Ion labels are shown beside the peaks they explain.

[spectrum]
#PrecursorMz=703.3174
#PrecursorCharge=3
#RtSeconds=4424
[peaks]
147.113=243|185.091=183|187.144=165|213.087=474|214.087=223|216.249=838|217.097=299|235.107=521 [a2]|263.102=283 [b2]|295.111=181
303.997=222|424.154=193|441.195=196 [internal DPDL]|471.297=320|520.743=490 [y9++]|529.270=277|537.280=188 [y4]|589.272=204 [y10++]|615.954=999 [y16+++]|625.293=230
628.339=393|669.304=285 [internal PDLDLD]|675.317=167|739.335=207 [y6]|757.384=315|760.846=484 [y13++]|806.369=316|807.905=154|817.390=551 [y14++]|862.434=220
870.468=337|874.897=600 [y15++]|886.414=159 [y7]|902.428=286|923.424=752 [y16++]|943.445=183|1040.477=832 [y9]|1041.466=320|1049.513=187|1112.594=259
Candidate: FDPDLDLDHPGFSDQAYR - confident
Molecular formula: C94H130N24O32
Monoisotopic mass: 2106.9283 Da
Bond coverage: 9 of 17
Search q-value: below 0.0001
Protein: Tyrosine 3-monooxygenase (TH, P17289)
Residues: 177-194
Species: Bos taurus
Measured neutral mass: 2106.930 Da
Order not fixed by the main ion series: F1-D2, D6-D8, P10-G11, S13-D14, Q15-R18
Looks chimeric with: FM(ox)ELLEPLNER [z=2] - b2 295.11 | b3 424.15 | y5 628.34 | y6 757.38 | y7 870.47 | y9 1112.59

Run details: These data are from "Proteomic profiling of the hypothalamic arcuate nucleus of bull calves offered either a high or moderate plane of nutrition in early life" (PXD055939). organism=Bos taurus. For digestion, trypsin was used. MS instrument: Q Exactive HF | fragmentation: HCD.